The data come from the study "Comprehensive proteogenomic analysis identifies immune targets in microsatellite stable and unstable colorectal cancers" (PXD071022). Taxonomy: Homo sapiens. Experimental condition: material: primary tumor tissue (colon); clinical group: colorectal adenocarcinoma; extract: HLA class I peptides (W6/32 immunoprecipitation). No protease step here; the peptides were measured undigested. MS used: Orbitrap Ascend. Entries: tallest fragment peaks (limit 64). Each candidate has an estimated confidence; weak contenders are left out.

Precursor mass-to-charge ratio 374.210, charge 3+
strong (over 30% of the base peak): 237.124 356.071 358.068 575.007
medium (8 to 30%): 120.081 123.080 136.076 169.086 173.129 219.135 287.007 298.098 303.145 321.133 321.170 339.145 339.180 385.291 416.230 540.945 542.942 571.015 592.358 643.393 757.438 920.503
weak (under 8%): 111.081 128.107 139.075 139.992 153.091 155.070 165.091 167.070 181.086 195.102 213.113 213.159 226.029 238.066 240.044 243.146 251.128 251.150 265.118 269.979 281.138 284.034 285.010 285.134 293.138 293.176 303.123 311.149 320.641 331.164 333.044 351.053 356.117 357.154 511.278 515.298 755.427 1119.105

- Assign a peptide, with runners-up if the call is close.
  VTYNKVLHF (firm, 99%)

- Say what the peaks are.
  immonium F 120.081; immonium Y 136.076; a(2) 173.129; y(2)-H2O 285.134; y(2) 303.145; y(3) 416.230; y(8)++ 511.278; y(4) 515.298; y(5) 643.393; y(6) 757.438; y(7) 920.503

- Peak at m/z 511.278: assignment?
  Identity of m/z 511.278: y(8)++ - the last 8 residues (TYNKVLHF), charge 2+.

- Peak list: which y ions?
  y2, y3, y4, y5, y6, y7 and y8.